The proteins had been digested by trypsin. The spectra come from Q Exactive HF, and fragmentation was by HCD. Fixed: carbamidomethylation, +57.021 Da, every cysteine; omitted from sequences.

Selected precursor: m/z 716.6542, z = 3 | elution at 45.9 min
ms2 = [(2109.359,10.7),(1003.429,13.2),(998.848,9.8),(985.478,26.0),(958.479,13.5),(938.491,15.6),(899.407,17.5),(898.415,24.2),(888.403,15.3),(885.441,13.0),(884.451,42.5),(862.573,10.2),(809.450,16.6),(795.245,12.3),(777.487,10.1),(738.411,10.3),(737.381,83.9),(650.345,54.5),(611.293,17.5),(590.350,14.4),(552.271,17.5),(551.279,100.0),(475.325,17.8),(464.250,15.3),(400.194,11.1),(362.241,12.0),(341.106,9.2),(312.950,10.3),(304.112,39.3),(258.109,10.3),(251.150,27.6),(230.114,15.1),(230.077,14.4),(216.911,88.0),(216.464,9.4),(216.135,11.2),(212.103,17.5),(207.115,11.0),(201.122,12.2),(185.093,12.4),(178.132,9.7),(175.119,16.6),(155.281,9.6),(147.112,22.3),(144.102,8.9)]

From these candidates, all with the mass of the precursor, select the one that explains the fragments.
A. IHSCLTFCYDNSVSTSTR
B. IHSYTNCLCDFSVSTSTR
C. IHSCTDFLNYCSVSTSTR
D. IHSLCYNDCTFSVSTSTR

Best fit: D
Matched b and y fragment ions: 7 for A, 7 for B, 6 for C and 11 for D.

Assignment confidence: confident
Identified fragments:
m/z 175.119: y1
m/z 464.250: y4
m/z 551.279: y5
m/z 650.345: y6
m/z 737.381: y7
m/z 884.451: y8
m/z 985.478: y9
m/z 251.150: b2
m/z 611.293: b5
m/z 888.403: b7
m/z 1003.429: b8
m/z 201.122: int(SL)
m/z 230.077: int(ND)